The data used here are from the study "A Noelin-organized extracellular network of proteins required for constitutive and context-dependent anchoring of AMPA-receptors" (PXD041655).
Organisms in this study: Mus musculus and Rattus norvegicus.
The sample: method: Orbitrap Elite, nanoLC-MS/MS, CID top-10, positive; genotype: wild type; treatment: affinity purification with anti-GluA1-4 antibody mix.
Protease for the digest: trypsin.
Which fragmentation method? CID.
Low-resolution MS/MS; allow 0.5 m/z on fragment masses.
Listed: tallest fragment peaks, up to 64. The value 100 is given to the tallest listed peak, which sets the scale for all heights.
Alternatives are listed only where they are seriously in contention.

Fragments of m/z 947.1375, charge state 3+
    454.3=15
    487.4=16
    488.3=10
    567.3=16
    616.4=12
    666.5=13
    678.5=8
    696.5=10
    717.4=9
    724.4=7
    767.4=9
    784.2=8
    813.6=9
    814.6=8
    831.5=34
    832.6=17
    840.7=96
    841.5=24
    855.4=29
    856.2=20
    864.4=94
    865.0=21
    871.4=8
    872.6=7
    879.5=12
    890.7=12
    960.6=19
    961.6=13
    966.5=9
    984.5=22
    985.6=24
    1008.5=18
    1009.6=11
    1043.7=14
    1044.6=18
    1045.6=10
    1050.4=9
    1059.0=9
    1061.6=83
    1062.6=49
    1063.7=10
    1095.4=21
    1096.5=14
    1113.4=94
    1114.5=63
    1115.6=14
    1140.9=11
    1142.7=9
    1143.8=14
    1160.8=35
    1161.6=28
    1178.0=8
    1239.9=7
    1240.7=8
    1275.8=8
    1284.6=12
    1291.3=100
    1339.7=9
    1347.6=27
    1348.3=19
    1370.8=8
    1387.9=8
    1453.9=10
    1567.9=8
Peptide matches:
#1 C(pam)VASEYFLEPEINLVTENTENILK (0.65)
Interpreted peaks:
  487.4 y4
  616.4 y5
  717.4 y6
  831.5 y7
  960.6 y8
  1061.6 y9
  1160.8 y10
  1387.9 y12
  864.4 y15²⁺
  1059.0 y18²⁺
  724.4 b6
  871.4 b7
  984.5 b8
  1113.4 b9
  1339.7 b11
  784.2 b13²⁺
  840.7 b14²⁺
  1043.7 y9-H2O
  1142.7 y10-H2O
  1370.8 y12-NH3
  966.5 b8-H2O
  1095.4 b9-H2O
  832.6 y7 iso1
  961.6 y8 iso1
  1062.6 y9 iso1
  1096.5 b9-H2O iso1
  1114.5 b9 iso1
  1161.6 y10 iso1